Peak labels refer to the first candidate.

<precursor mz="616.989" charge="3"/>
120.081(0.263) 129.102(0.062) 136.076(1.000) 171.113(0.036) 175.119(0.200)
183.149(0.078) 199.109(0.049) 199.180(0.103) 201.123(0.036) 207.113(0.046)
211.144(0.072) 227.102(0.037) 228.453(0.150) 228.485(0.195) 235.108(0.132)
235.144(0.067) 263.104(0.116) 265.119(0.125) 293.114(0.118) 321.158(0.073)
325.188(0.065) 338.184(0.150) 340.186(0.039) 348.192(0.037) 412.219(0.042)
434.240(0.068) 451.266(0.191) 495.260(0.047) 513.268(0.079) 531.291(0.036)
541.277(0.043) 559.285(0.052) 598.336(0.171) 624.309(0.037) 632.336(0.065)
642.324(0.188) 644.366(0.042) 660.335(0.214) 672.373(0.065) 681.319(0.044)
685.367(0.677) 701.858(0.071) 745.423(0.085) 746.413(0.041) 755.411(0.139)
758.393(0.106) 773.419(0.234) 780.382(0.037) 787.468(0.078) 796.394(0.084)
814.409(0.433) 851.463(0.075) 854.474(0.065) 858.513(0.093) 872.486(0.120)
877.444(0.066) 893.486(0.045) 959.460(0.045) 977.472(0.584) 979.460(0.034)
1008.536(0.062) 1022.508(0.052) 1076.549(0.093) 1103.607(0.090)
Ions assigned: y_1 175.119 | y_2 338.184 | y_3 451.266 | y_4 598.336 | y_5 685.367 | y_6 814.409 | y_7 977.472 | y_8 1076.549 | b_2 199.109 | b_6 513.268 | b_7 660.335 | b_8 773.419 | b_9 872.486 | y_2-NH3 321.158 | y_3-NH3 434.240 | y_6-H2O 796.394 | y_7-H2O 959.460 | b_6-H2O 495.260 | b_7-H2O 642.324 | b_8-H2O 755.411 | b_9-H2O 854.474 | a_2 171.113 | a_7 632.336 | a_8 745.423 | internal PL-CO 183.149 | internal SF-CO 207.113 | internal PL 211.144 | internal SF 235.108 | internal YE-CO 265.119 | internal YE 293.114 | internal PLGG 325.188 | internal SFL 348.192 | internal PLGGS 412.219 | internal PLGGSF 559.285 | immonium F 120.081 | immonium Y 136.076
Candidates: {"TPLGGSFLVYESFLYR": "confident, 99%"}
Elemental formula: C89H129N19O24
Calculated monoisotopic mass: 1847.9458 Da
Bonds covered: 11 of 15
Protein match: FLYWCH-type zinc finger-containing protein 1 (FLYWCH1, Q4VC44)
Taxon: Homo sapiens
Neutral mass: 1847.945 Da

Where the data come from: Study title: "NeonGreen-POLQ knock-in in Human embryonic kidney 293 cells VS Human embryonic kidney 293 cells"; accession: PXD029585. This one is from Homo sapiens. The sample: strain: HEK-293T; material: nuclear extract; extract: mNeonGreen-Trap immunoprecipitation. The digest was prepared with trypsin. The peptide ions were fragmented by HCD; the mass spectrometer was Orbitrap Exploris 480.